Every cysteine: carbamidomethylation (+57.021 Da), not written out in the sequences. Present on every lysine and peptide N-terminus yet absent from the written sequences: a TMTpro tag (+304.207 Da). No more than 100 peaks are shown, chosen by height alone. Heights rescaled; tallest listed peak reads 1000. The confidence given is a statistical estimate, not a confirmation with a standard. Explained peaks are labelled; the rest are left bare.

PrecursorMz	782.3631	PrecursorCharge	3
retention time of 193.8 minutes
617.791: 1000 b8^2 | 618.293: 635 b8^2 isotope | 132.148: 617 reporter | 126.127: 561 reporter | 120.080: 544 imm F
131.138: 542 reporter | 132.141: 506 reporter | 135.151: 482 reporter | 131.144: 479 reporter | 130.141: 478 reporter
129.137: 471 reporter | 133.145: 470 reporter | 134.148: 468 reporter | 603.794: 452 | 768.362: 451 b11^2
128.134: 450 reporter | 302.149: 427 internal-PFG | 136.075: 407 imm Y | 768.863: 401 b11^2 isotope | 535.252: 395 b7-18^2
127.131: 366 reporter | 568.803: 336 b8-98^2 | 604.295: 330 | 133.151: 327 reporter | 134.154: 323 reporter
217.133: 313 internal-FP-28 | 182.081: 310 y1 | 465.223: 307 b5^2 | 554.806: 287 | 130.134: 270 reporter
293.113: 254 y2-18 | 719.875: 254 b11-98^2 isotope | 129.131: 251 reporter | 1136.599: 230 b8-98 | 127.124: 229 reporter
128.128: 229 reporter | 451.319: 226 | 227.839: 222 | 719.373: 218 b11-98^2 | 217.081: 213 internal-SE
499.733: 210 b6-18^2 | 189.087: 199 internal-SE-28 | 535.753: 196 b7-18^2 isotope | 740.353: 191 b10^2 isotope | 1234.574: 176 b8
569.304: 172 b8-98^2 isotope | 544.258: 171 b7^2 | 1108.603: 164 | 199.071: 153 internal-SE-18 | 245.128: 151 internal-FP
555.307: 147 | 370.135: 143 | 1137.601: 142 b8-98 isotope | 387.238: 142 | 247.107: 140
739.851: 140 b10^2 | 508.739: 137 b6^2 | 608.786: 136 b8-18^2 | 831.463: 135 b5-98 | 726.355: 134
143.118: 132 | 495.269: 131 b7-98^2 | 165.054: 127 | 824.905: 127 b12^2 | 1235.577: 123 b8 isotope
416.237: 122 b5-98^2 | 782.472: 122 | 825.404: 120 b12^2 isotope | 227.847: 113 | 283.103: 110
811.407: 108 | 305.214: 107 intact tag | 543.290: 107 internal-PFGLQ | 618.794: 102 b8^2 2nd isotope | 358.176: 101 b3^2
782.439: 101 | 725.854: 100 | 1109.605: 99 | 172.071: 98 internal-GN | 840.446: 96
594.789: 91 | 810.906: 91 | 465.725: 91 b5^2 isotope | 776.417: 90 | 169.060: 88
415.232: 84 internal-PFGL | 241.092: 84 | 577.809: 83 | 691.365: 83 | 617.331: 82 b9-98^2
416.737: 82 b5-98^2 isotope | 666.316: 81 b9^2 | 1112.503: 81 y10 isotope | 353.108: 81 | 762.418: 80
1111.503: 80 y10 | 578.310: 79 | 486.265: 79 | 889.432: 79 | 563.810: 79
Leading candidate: SRS(ph)VDSAFPFGLQGNSEY [very likely] / S(ph)RSVDSAFPFGLQGNSEY [long shot]
Too few site-determining ions to place the modification firmly.
PTMs: phosphorylation on S3; Chemical formula: C94[13C]7H151N24[15N]2O36P; Precursor mass error: -1.0 ppm; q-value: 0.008; Species: Homo sapiens; Residues the ladder does not order: S1-S3, V4-D5, Q13-E17

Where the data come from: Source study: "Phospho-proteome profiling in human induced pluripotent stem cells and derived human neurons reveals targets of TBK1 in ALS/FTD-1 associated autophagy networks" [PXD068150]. Material from Homo sapiens was analysed. Sample conditions: method: TMTpro 18-plex, Orbitrap HCD MS2. Protease: trypsin. Ions fragmented via HCD.